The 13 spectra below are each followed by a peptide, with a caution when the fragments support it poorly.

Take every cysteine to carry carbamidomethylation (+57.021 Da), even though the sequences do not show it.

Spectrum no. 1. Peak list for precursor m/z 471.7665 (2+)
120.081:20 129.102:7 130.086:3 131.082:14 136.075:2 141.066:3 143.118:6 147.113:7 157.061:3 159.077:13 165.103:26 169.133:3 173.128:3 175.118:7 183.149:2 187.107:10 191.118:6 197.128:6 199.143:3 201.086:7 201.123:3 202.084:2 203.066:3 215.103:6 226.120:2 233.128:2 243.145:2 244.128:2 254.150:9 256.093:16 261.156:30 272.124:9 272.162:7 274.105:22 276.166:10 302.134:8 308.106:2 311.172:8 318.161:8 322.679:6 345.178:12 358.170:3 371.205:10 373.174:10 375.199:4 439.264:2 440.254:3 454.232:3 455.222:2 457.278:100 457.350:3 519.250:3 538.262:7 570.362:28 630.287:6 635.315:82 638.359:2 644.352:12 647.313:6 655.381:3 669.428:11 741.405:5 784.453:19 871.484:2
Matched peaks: 129.102 y1-H2O, 130.086 y1-NH3, 131.082 a2, 141.066 b2-H2O, 147.113 y1, 159.077 b2, 169.133 int PV-CO, 187.107 int DV-CO, 197.128 int PV, 203.066 int SD, 215.103 int DV, 243.145 y2-H2O, 244.128 y2-NH3, 256.093 b3-H2O, 261.156 y2, 274.105 b3, 302.134 int SDV, 311.172 int PVN, 345.178 a4, 373.174 b4, 439.264 y4-H2O, 440.254 y4-NH3, 457.278 y4, 570.362 y5, 669.428 y6, 784.453 y7, 871.484 y8
Peptide call: ASDVIPVNK, almost certain, 99%
Explained intensity: 54%; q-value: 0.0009; Stretches of unproven order: P6-V7

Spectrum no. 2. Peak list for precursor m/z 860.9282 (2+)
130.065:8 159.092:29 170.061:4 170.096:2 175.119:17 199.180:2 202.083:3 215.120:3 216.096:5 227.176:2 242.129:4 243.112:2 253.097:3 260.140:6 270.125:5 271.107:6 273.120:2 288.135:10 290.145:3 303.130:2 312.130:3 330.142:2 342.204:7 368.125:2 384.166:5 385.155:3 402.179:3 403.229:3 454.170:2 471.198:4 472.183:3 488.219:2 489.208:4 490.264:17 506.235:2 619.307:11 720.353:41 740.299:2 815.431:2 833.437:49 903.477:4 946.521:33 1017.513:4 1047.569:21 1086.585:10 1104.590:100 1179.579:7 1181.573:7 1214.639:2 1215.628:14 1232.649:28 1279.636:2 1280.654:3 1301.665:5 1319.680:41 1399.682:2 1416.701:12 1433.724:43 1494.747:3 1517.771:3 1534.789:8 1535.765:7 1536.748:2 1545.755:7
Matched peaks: 159.092 imm. W, 175.119 y1, 199.180 int LL-CO, 202.083 int NS, 216.096 int TN, 227.176 int LL, 260.140 a2, 270.125 b2-H2O, 273.120 y2-NH3, 288.135 b2, 290.145 y2, 303.130 int TNS, 312.130 int NSQ-H2O, 330.142 int NSQ, 384.166 b3-H2O, 385.155 b3-NH3, 402.179 b3, 403.229 y3, 471.198 b4-H2O, 472.183 b4-NH3, 489.208 b4, 490.264 y4, 619.307 y5, 720.353 y6, 815.431 y7-H2O, 833.437 y7, 946.521 y8, 1047.569 y9, 1086.585 y10-H2O, 1104.590 y10, 1214.639 y11-H2O, 1215.628 y11-NH3, 1232.649 y11, 1301.665 y12-H2O, 1319.680 y12, 1416.701 y13-NH3, 1433.724 y13
Peptide call: WTNSQGTLLTESLDR, almost certain, 99%
Explained intensity: 83%; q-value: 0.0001; Stretches of unproven order: W1-T2

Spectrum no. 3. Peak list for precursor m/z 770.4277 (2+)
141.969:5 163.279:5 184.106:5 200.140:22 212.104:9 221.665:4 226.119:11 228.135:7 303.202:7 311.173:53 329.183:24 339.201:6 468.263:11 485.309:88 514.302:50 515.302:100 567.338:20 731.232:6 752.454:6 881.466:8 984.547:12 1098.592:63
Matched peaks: 200.140 int NI-CO, 226.119 int PQ, 228.135 int NI, 311.173 b3-H2O, 329.183 b3, 339.201 int LPQ, 485.309 y4, 984.547 y9, 1098.592 y10
Peptide call: LTNINSNANLPQIK, highly likely, 90%
Explained intensity: 55%; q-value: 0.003; Stretches of unproven order: L1-N3, S6-L10, P11-K14

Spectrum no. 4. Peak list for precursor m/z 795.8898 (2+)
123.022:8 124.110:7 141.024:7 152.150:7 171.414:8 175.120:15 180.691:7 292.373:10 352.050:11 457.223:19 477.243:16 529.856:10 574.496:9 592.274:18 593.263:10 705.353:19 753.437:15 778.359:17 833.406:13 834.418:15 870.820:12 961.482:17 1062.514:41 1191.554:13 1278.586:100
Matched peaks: 175.120 y1, 477.243 y4, 592.274 y5, 705.353 y6, 833.406 y7, 961.482 y8, 1062.514 y9, 1191.554 y10, 1278.586 y11
Peptide call: LAQSETQQLDTSNR, almost certain, 99%
Explained intensity: 60%; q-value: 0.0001; Stretches of unproven order: L1-Q3, T11-N13

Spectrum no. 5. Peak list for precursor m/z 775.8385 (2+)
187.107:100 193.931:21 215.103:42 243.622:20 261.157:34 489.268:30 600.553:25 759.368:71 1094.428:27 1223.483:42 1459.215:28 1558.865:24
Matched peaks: 187.107 a2, 215.103 b2, 1094.428 y9, 1223.483 y10
Peptide call: DVLEEEESSQEEK, highly likely, 90%
Explained intensity: 45%; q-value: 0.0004; Stretches of unproven order: D1-V2, E5-K13

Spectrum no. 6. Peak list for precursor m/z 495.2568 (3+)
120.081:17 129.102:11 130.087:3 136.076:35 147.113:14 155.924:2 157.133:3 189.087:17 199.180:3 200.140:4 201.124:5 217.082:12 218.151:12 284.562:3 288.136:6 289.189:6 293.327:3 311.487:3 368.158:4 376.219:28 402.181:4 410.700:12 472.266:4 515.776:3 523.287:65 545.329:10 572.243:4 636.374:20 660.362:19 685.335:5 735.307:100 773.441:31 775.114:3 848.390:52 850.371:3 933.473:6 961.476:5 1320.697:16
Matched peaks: 120.081 imm. F, 129.102 y1-H2O, 130.087 y1-NH3, 136.076 imm. Y, 147.113 y1, 200.140 y2-H2O, 201.124 y2-NH3, 218.151 y2, 289.189 y3, 368.158 b6(2+), 376.219 y4, 523.287 y5, 636.374 y6, 735.307 b6, 848.390 b7, 961.476 b8, 1320.697 y12
Peptide call: YNREGDLLFSAAK, almost certain, 99%
Explained intensity: 72%; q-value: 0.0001; Stretches of unproven order: N2-D6

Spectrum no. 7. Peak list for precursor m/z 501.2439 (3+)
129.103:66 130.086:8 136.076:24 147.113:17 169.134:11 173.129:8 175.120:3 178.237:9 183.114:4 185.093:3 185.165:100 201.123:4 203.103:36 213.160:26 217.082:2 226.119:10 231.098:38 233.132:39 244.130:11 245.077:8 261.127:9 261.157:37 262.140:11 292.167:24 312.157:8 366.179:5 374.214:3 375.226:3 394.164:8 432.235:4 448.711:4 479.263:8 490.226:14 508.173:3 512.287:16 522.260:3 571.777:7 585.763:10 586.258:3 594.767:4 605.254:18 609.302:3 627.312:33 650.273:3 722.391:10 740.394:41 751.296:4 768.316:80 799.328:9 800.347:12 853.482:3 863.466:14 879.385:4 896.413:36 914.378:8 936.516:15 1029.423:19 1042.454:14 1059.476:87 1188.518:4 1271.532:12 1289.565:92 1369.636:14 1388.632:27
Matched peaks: 129.103 y1-H2O, 130.086 y1-NH3, 136.076 imm. Y, 147.113 y1, 173.129 int VT-CO, 183.114 int VT-H2O, 185.165 a2, 201.123 int VT, 203.103 int TE-CO, 213.160 b2, 231.098 int TE, 244.130 y2-NH3, 261.157 y2, 292.167 int YK, 394.164 int TEY, 448.711 y7(2+), 490.226 y4, 522.260 int TEYK, 585.763 y9-H2O(2+), 594.767 y9(2+), 605.254 y5, 751.296 y6-NH3, 768.316 y6, 879.385 y7-NH3, 896.413 y7, 1042.454 y8-NH3, 1059.476 y8, 1188.518 y9, 1289.565 y10, 1388.632 y11
Peptide call: IVTEYKYDNDNK, almost certain, 99%
Explained intensity: 69%; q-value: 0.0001; Stretches of unproven order: N9-D10

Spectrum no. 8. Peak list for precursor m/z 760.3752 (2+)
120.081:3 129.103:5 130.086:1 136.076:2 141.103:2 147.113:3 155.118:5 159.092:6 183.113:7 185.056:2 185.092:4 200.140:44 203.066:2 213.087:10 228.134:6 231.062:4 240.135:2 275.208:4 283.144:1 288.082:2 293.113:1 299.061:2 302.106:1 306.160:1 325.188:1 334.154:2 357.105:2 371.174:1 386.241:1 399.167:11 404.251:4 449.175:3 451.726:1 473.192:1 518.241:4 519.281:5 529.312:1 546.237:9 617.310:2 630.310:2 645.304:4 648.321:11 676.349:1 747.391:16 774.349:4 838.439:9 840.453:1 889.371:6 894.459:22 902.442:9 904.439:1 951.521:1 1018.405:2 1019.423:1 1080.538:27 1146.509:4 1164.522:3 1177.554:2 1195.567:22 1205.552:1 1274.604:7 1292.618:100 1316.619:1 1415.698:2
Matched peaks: 120.081 imm. F, 129.103 y1-H2O, 130.086 y1-NH3, 147.113 y1, 159.092 imm. W, 185.092 int PD-CO, 200.140 a2, 213.087 int PD, 228.134 b2, 275.208 y2, 306.160 int WF-CO, 325.188 b3, 334.154 int WF, 386.241 y3-H2O, 399.167 int PDW, 404.251 y3, 473.192 int VEDE, 519.281 y4, 546.237 int PDWF, 630.310 y5-H2O, 645.304 int PDWFV, 648.321 y5, 747.391 y6, 774.349 int PDWFVE, 894.459 y7, 1080.538 y8, 1177.554 y9-H2O, 1195.567 y9, 1274.604 y10-H2O, 1292.618 y10
Peptide call: NLPDWFVEDEKK, almost certain, 99%
Explained intensity: 79%; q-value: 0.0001; Stretches of unproven order: N1-L2

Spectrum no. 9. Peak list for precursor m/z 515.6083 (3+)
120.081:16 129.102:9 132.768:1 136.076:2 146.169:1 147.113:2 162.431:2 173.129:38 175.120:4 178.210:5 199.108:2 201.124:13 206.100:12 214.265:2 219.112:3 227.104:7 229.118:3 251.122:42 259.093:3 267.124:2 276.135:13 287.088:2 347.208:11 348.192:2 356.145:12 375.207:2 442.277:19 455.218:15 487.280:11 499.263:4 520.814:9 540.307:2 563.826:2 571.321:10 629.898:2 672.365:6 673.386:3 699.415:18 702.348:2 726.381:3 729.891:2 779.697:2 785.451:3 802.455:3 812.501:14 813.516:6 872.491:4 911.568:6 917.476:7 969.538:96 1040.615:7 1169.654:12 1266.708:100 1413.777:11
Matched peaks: 120.081 imm. F, 175.120 y1, 199.108 int PE-CO, 201.124 int EV-CO, 227.104 int PE, 229.118 int EV, 251.122 a2, 259.093 int EE, 356.145 int PEE, 442.277 y4, 455.218 int PEEV, 520.814 y9(2+), 571.321 y5, 699.415 y6, 812.501 y7, 911.568 y8, 1040.615 y9, 1169.654 y10, 1266.708 y11, 1413.777 y12
Peptide call: MFPEEVLKEPAVR, almost certain, 99%
Explained intensity: 55%; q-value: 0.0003; Stretches of unproven order: P10-V12

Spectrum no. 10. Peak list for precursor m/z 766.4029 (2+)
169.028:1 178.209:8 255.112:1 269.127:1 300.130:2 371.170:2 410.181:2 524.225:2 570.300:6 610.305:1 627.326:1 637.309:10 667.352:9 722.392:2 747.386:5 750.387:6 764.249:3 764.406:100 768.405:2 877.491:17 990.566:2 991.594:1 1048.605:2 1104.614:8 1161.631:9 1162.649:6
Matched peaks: 300.130 b5, 371.170 b6, 410.181 b7-H2O, 524.225 b9-H2O, 570.300 y6, 637.309 b10-H2O, 667.352 y7, 747.386 y8-NH3, 750.387 b11-H2O, 764.406 y8, 768.405 b11, 877.491 y9, 990.566 y10, 1104.614 y12, 1161.631 y13
Peptide call: GGGAGAGGGLLPPPPGGSR, highly likely, 90%
Explained intensity: 86%; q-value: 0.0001; Stretches of unproven order: G1-G5, P14-R19

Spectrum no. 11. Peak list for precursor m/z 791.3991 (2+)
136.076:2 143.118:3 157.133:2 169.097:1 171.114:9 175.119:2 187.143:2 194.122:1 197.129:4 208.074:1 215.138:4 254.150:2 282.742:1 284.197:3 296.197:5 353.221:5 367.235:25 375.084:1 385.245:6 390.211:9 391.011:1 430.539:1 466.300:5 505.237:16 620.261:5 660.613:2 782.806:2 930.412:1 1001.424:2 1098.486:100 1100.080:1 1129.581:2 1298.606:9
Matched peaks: 143.118 a2, 171.114 b2, 187.143 int IT-CO, 197.129 int IT-H2O, 215.138 int IT, 284.197 b3, 367.235 b4-H2O, 385.245 b4, 466.300 b5-H2O, 1098.486 y12, 1298.606 y14
Peptide call: VAITVGGSSGMGFEAAK, about even, 40%; alternatively VAIVTGGSSGMGFEAAK, less likely, 30%
Two adjacent residues could be the other way round.

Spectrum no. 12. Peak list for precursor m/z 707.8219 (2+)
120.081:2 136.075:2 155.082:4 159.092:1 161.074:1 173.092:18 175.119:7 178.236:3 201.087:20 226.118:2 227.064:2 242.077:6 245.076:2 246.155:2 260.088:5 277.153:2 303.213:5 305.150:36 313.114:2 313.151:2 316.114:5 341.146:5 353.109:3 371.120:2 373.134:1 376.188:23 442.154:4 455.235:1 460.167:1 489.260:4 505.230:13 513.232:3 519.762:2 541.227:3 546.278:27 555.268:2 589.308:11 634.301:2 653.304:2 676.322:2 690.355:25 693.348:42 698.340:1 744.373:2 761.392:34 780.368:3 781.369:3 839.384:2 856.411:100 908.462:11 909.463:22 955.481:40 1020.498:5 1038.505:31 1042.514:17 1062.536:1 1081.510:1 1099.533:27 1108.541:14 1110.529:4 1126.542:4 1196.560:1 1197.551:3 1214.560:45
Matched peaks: 120.081 imm. F, 136.075 imm. Y, 159.092 imm. W, 173.092 a2, 175.119 y1, 201.087 b2, 227.064 int ED-H2O, 242.077 int DGS-H2O, 245.076 int ED, 246.155 y2, 260.088 int DGS, 316.114 b3, 373.134 b4, 442.154 b5-H2O, 460.167 b5, 489.260 y4, 541.227 b6-H2O, 546.278 y5, 676.322 y6-NH3, 693.348 y6, 839.384 y7-NH3, 856.411 y7, 955.481 y8, 1042.514 y9, 1099.533 y10, 1196.560 y11-H2O, 1214.560 y11
Peptide call: AEDGSVYFGGWAR, almost certain, 99%
Explained intensity: 57%; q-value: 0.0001; Stretches of unproven order: A1-E2, G10-W11

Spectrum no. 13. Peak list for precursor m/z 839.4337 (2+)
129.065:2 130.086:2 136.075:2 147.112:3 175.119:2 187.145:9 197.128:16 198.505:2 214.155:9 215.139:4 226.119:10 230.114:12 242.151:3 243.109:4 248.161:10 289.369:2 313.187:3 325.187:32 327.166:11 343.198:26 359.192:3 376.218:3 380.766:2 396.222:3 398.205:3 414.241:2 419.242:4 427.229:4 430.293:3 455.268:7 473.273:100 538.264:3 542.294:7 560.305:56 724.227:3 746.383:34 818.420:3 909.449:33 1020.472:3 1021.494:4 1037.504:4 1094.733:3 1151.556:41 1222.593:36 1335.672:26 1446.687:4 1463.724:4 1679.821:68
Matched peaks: 130.086 y1-NH3, 136.075 imm. Y, 147.112 y1, 187.145 a2, 197.128 b2-H2O, 214.155 int QL-CO, 215.139 b2, 226.119 int PQ, 230.114 int TQ, 242.151 int QL, 243.109 int NQ, 248.161 y2, 313.187 int QLA, 325.187 b3-H2O, 327.166 int PQT, 343.198 b3, 359.192 y3-NH3, 376.218 y3, 427.229 int QLAN, 473.273 y4, 542.294 y5-H2O, 560.305 y5, 746.383 y6, 909.449 y7, 1020.472 y8-NH3, 1037.504 y8, 1151.556 y9, 1222.593 y10, 1335.672 y11, 1463.724 y12
Peptide call: ITQLANQYWSPQTK, almost certain, 99%
Explained intensity: 81%; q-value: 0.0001; Stretches of unproven order: I1-T2

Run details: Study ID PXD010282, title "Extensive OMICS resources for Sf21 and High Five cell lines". Species listed for the study: Spodoptera frugiperda and Trichoplusia ni. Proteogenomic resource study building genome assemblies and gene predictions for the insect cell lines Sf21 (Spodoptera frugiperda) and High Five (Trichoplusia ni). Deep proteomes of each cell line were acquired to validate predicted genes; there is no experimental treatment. Enzymatic digestion was performed using trypsin. These are deconvoluted peaks, so an ion of higher charge, the precursor included, can appear at its 1+ m/z.